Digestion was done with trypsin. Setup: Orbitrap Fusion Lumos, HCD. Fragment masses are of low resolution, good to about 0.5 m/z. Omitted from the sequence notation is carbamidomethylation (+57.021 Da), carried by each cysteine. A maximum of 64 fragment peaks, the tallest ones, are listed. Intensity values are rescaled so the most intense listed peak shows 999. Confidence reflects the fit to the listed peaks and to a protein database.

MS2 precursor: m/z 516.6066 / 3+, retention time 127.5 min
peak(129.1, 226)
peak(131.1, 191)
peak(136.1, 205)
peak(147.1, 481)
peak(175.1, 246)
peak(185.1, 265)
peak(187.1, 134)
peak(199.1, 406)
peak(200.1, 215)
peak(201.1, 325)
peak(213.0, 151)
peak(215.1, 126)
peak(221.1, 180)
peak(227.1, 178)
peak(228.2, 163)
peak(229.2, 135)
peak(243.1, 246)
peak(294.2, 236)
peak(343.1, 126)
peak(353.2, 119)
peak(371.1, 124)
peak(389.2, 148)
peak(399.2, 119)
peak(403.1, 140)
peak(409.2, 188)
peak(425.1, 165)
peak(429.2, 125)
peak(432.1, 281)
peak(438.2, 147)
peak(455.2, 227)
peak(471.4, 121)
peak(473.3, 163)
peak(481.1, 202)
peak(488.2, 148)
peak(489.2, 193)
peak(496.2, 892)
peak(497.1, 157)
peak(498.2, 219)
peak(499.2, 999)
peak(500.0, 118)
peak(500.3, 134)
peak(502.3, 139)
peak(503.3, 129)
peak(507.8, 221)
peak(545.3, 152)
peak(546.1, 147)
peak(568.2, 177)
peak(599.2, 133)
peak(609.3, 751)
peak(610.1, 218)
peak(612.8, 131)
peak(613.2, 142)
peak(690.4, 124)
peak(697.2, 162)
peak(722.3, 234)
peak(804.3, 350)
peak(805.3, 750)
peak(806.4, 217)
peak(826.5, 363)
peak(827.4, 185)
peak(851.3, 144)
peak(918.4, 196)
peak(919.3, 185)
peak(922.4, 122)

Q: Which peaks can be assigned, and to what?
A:
y(1)-H2O: 129.1
y(1): 147.1
a(2): 185.1
y(2): 294.2
y(3): 409.2
b(4)-NH3: 438.2
b(4): 455.2
y(4): 496.2
y(4) 13C: 497.1
y(5): 609.3
y(5) 13C: 610.1
y(6): 722.3
b(7): 826.5
b(7) 13C: 827.4

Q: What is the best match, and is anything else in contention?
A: VLNQLEELLSDM(ox)K
Confidence in the match: 0.99

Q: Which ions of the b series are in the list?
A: b4 and b7.

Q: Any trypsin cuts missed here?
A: There are none.